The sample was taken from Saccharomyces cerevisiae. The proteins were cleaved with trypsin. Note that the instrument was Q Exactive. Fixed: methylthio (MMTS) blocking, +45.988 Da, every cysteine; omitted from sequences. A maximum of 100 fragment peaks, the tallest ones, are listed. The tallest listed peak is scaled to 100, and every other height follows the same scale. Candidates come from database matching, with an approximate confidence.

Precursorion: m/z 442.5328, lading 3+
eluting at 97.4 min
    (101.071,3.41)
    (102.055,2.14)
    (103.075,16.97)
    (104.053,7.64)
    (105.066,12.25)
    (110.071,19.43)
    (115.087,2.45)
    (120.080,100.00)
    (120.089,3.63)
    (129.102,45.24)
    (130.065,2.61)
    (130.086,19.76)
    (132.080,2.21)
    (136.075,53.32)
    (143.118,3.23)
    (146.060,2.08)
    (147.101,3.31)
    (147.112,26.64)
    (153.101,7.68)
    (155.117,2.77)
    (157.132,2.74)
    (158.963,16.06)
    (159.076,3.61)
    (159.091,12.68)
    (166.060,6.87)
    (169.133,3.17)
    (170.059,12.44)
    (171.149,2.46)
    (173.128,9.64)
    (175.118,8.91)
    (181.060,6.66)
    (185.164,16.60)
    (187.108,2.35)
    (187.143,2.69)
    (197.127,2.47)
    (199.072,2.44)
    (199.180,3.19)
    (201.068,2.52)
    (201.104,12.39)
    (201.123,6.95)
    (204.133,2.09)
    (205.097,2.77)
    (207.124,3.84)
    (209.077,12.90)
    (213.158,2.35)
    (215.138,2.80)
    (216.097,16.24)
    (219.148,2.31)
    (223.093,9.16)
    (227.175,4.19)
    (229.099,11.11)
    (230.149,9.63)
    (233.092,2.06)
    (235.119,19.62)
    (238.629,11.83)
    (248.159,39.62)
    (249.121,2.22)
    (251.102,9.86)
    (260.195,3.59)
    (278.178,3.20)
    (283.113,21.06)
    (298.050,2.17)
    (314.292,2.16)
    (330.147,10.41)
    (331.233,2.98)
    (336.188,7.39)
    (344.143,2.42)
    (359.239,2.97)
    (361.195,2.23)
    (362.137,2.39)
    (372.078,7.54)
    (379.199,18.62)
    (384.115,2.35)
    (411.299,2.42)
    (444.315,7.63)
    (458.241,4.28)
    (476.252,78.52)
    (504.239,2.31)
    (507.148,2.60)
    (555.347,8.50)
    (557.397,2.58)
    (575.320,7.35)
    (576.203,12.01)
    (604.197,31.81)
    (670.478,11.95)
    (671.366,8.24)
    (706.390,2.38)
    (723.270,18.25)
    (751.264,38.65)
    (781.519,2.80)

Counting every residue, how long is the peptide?
Number of residues: 11.

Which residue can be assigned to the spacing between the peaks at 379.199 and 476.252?
Subtraction gives 97.053, which matches the residue mass of proline (P) (97.053).

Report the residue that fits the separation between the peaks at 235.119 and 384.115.
The observed gap, 148.996, agrees with the residue mass of cysteine (C) with methylthio (MMTS) blocking, 148.997.

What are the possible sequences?
  PHCGYFVPMTK - firm

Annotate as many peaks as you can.
immonium F (120.080), y4 (476.252), immonium Y (136.075), y1-H2O (129.102), y2 (248.159), b6 (751.264), b5 (604.197), y1 (147.112), y1-NH3 (130.086), b2 (235.119), immonium H (110.071), y3 (379.199), a6 (723.270), int(PM-CO) (201.104), a5 (576.203), y4++ (238.629), int(PM) (229.099), int(PMT) (330.147), y2-H2O (230.149), immonium M (104.053), y5 (575.320), y4-H2O (458.241), a2 (207.124), int(VP-CO) (169.133), int(HCGY) (507.148), int(VP) (197.127), b3 (384.115)

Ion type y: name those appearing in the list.
y1, y2, y3, y4 and y5.

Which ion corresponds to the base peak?
You are looking at immonium F at m/z 120.080, which corresponds to the immonium ion of phenylalanine.

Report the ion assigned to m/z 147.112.
The ion at m/z 147.112 is y1, corresponding to the last residue (K), charge 1+.